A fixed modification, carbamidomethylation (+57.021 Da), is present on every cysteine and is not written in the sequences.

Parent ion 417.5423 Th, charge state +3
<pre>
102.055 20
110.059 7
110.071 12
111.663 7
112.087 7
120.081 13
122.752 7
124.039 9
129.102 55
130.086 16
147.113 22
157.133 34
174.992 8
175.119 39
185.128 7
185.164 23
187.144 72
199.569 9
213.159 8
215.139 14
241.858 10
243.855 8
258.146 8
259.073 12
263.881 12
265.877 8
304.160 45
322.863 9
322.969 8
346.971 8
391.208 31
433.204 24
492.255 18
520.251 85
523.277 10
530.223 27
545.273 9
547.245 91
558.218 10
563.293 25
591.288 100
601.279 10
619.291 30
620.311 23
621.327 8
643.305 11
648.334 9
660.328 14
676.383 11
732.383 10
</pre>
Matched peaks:
b5: 591.288
y4: 547.245
b4: 520.251
y2: 304.160
y1: 175.119
internal-AL-CO: 157.133
b3: 391.208
y4-NH3: 530.223
a5: 563.293
y3: 433.204
Imm-E: 102.055
a4: 492.255
y5: 660.328
Imm-F: 120.081
y5-NH3: 643.305
internal-AL: 185.128
Imm-R-NH3: 112.087
Interpretation: RSFEALNEER (99%)
Modified residues: none | Molecular formula: C52H83N17O19 | Calculated mass: 1249.6051 Da | Matched intensity: 55% | Source protein: DNA ligase (ligA, A0ABN3Z7M8) | Residues: 176-185 | Precursor neutral mass: 1249.605 Da

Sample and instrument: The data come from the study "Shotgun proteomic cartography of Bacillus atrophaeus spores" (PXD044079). The sample material stems from Bacillus atrophaeus ATCC 9372. Sample details: strain: ATCC 9372; material: spores; extract: SDS-PAGE single band, trypsin digest. Protease: trypsin. The experiment used Q Exactive HF as its mass spectrometer.